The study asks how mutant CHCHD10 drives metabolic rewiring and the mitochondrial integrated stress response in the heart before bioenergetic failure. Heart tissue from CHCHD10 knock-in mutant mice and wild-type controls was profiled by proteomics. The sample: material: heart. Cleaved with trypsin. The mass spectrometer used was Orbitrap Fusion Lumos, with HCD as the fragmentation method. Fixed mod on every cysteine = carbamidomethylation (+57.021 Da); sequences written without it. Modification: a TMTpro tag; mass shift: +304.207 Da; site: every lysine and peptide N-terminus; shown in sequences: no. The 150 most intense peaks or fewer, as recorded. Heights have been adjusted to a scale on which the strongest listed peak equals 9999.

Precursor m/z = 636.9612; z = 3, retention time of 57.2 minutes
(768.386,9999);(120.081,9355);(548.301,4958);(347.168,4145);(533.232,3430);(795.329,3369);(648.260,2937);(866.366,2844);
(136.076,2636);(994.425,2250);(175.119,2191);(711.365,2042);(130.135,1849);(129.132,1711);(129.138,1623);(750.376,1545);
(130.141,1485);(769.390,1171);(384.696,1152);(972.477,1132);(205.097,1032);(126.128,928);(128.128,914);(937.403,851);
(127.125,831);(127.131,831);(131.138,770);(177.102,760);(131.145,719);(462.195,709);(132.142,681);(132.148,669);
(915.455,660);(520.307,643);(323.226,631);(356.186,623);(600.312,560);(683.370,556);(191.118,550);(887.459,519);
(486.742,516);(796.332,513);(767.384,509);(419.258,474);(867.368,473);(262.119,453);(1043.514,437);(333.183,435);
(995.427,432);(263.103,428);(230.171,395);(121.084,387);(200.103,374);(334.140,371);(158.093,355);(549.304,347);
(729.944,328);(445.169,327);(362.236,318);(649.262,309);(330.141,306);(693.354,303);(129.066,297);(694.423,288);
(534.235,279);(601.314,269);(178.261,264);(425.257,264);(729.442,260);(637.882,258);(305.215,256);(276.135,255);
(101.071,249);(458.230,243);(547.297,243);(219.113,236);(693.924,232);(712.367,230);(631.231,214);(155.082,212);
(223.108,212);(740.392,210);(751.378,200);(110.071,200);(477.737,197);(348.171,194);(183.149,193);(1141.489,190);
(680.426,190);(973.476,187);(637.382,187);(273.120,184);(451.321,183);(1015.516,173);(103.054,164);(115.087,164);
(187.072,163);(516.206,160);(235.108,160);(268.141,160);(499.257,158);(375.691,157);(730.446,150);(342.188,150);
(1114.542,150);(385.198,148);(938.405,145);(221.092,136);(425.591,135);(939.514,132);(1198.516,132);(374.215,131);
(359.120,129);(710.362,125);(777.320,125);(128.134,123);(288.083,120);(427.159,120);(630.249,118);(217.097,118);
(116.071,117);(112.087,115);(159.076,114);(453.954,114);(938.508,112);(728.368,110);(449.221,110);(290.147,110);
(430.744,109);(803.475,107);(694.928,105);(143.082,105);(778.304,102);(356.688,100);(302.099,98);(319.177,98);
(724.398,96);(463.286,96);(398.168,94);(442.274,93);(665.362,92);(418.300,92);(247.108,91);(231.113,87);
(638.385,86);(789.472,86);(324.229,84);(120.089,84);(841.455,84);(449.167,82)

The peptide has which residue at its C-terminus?
R = arginine.

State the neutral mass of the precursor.
Evaluating 3 × (m/z − 1.00728) gives 1907.862 Da.

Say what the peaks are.
internal GA-CO (101.071), Imm-R-NH3 (112.087), internal AA-CO (115.087), Imm-F (120.081), Imm-F 13C (121.084), tag reporter (126.128), tag reporter (127.125), tag reporter (127.131), tag reporter (128.128), tag reporter (128.134), internal GA (129.066), tag reporter (129.132), tag reporter (129.138), tag reporter (130.135), tag reporter (130.141), tag reporter (131.138), tag reporter (131.145), tag reporter (132.142), tag reporter (132.148), Imm-Y (136.076), internal AA (143.082), y1-NH3 (158.093), internal GE-CO (159.076), y1 (175.119), internal GF-CO (177.102), internal GE (187.072), internal AF-CO (191.118), internal GAA (200.103), internal GF (205.097), internal AF (219.113), internal YG (221.092), internal FD-CO (235.108), internal GFG (262.119), internal FD (263.103), y2-NH3 (273.120), internal FGA (276.135), internal DGD (288.083), y2 (290.147), internal DAD (302.099), cleaved tag (305.215), y3-NH3 (330.141), internal AFD (334.140), y3 (347.168), y3 13C (348.171), internal DADG (359.120), b1 (362.236), y7^2 (398.168), b2 (419.258), y4-NH3 (445.169), internal FDAD (449.167), y4 (462.195), y5-NH3 (516.206), a3 (520.307), y5 (533.232), y5 13C (534.235), b3 (548.301), b3 13C (549.304), y6-H2O (630.249), y6-NH3 (631.231), y6 (648.260), y6 13C (649.262), a4 (683.370), b4-H2O (693.354), b4 (711.365), b4 13C (712.367), a5 (740.392), b5-H2O (750.376), b5-H2O 13C (751.378), b5 (768.386), b5 13C (769.390), y7-H2O (777.320), y7-NH3 (778.304), y7 (795.329), y7 13C (796.332), y8 (866.366), y8 13C (867.368), a6 (887.459), b6 (915.455), y9 (937.403), y9 13C (938.405), b7 (972.477), b7 13C (973.476), y10 (994.425), y10 13C (995.427), a8 (1015.516), b8 (1043.514), b9 (1114.542), y11 (1141.489), y12 (1198.516)

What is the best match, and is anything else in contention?
GGEYGFGAAFDADGDR
Chance of being right: 0.99
Next best: n/a

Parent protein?
Phosphoglucomutase-like protein 5 (Pgm5, Q8BZF8), residues 283 to 298.

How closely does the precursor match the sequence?
With a calculated m/z of 636.9610, the error comes to +0.4 ppm.

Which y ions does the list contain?
y1, y2, y3, y4, y5, y6, y7, y8, y9, y10, y11 and y12.

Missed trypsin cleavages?
No.